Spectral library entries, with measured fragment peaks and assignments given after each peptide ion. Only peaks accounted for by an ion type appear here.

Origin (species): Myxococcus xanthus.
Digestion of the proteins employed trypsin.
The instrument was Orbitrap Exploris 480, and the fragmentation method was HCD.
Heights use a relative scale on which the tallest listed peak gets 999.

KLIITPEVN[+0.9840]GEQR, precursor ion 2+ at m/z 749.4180
303.178 / 98 <y2>
327.277 / 68 <a3>
328.224 / 33 <IIT internal>
337.262 / 73 <b3-H2O>
355.272 / 215 <b3>
440.361 / 101 <a4>
465.222 / 61 <y8++>
468.354 / 192 <b4>
489.242 / 260 <y4>
541.408 / 92 <a5>
551.388 / 89 <b5-H2O>
569.403 / 251 <b5>
604.275 / 79 <y5>
703.341 / 45 <y6>
740.411 / 164 <parent-H2O++>
740.901 / 144 <parent-NH3++>
832.390 / 45 <y7>
929.432 / 999 <y8>
1009.608 / 60 <b9>
1030.480 / 625 <y9>
1143.565 / 487 <y10>
1195.668 / 45 <b11>
1256.652 / 317 <y11>
1369.726 / 131 <y12>
Probability: 0.99

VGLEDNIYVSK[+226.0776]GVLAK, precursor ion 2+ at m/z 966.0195
270.183 / 99 <b3>
300.155 / 65 <GLE internal>
331.235 / 252 <y3>
399.227 / 57 <b4>
487.325 / 315 <y5>
514.252 / 114 <b5>
598.302 / 59 <VSK[+226.0776]G internal>
611.266 / 238 <b6-NH3>
628.304 / 105 <b6>
713.384 / 68 <a7>
724.350 / 176 <b7-NH3>
741.378 / 200 <b7>
841.499 / 129 <y6>
887.431 / 58 <b8-NH3>
887.971 / 48 <y14++>
904.442 / 122 <b8>
928.529 / 644 <y7>
957.497 / 129 <parent-NH3++>
1003.518 / 122 <b9>
1027.602 / 390 <y8>
1190.659 / 999 <y9>
1303.766 / 185 <y10>
1417.798 / 142 <y11>
1418.798 / 151 <y11 isotope>
1532.832 / 178 <y12>
Probability: 0.90

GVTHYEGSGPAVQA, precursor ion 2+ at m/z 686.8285
317.182 / 88 <y3>
371.196 / 51 <y4-NH3>
395.202 / 65 <b4>
396.223 / 67 <PAVQ internal>
444.694 / 46 <b9++>
484.220 / 156 <b10-H2O++>
493.223 / 229 <b10++>
519.738 / 172 <b11-H2O++>
528.741 / 264 <b11++>
558.272 / 116 <b5>
569.261 / 49 <b12-H2O++>
578.285 / 66 <b12++>
658.320 / 47 <y13++>
677.833 / 46 <parent-H2O++>
744.333 / 53 <b7>
831.362 / 169 <b8>
870.385 / 104 <b9-H2O>
888.388 / 413 <b9>
1038.468 / 64 <b11-H2O>
1056.476 / 999 <b11>
1155.545 / 567 <b12>
Probability: 0.99

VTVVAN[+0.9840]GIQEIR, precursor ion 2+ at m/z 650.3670
282.181 / 588 <b3-H2O>
288.203 / 125 <y2>
300.192 / 120 <b3>
715.409 / 230 <y6>
830.436 / 546 <y7>
901.472 / 999 <y8>
1000.541 / 467 <y9>
1099.617 / 212 <y10>
Probability: 0.99